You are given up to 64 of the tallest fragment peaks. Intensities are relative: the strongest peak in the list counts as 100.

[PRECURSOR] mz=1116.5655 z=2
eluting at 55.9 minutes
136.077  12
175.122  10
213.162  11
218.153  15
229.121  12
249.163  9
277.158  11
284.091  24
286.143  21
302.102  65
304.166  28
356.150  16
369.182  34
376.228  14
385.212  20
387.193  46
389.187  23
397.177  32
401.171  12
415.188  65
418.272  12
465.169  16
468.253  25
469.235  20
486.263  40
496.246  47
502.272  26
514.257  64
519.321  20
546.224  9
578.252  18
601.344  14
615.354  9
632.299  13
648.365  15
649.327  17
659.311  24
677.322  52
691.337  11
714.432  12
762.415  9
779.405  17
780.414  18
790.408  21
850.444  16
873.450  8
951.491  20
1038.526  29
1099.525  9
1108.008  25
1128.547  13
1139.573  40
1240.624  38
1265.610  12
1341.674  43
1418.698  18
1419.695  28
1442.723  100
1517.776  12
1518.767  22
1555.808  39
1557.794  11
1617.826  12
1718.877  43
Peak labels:
y2+ +AK: 218.15
y4+ +TV: 418.27
y5+ +T: 519.32
y6+ +E: 648.37
y7+ +M: 779.41
y8+ +A: 850.44
y9+ +T: 951.49
y10+ +S: 1038.53
y11+ +T: 1139.57
y12+ +T: 1240.62
y13+ +T: 1341.67
y14+ +T: 1442.72
y15+ +I: 1555.81
y16+ +Y: 1718.88
b3+ +EGD: 302.10
b4+ +L: 415.19
b5+ +V: 514.26
b6+ +Y: 677.32
b7+ +I: 790.41
b3-H2O+: 284.09
b4-H2O+: 397.18
b5-H2O+: 496.25
b6-H2O+: 659.31
b8-H2O+: 873.45
a4+: 387.19
a5+: 486.26
a6+: 649.33
a7+: 762.42
int. LV: 213.16
int. DL: 229.12
int. YI-CO: 249.16
int. YI: 277.16
int. GDL: 286.14
int. LVY: 376.23
int. GDLV: 385.21
immonium Y: 136.08
Rank 1: EGDLVYITTTTSTAMETTVAK
P(correct): 99%
Could also be: none in contention
Modified residues: none | Molecular formula: C95H158N22O37S | Monoisotopic mass: 2231.0879 Da | Backbone bonds with an ion: 16 of 20 | Protein's organism: Carnobacterium maltaromaticum | Neutral mass: 2231.116 Da | Stretches of unproven order: E1-D3, T18-V19, A20-K21

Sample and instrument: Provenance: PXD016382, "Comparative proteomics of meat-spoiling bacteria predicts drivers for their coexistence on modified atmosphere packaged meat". Sample details: material: bacterial cells; medium: meat simulation medium; time: exponential growth phase. The sample was digested using trypsin. Which instrument and fragmentation? Q Exactive HF-X and HCD.